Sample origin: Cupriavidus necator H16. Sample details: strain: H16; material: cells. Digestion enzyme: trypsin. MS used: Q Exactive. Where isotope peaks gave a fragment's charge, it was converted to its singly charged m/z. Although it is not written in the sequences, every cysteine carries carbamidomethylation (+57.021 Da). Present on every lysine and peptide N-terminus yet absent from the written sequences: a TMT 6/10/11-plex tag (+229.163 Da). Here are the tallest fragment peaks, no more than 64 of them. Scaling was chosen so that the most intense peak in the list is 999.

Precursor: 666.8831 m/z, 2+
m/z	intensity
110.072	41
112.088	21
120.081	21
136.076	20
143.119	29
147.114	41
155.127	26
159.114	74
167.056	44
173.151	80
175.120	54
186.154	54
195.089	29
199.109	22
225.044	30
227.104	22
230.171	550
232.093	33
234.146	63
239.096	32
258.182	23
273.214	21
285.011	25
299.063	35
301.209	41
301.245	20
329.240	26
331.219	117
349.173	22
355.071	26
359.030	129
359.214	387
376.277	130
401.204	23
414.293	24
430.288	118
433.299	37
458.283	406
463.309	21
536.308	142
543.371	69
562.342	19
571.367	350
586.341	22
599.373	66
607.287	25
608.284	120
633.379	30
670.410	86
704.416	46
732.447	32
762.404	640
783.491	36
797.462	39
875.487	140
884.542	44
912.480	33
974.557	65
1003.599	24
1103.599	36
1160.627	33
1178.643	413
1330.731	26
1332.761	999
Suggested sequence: EVLPECK (probable)
Modified residues: only the fixed ones | Elemental formula: C53[13C]8H103N11[15N]2O17S | Precursor error: -0.6 ppm | Bonds covered: 5 of 6 | Species: Cupriavidus necator | Measured neutral mass: 1331.752 Da | Residues whose order the peaks leave open: P4-E5
What each peak is:
- 376.277: y(1)
- 536.308: y(2)
- 762.404: y(4)
- 875.487: y(5)
- 974.557: y(6)
- 359.214: b(1)
- 458.283: b(2)
- 571.367: b(3)
- 797.462: b(5)
- 331.219: a(1)
- 430.288: a(2)
- 543.371: a(3)
- 1332.761: parent
- 199.109: internal PE-28
- 227.104: internal PE
- 230.171: intact tag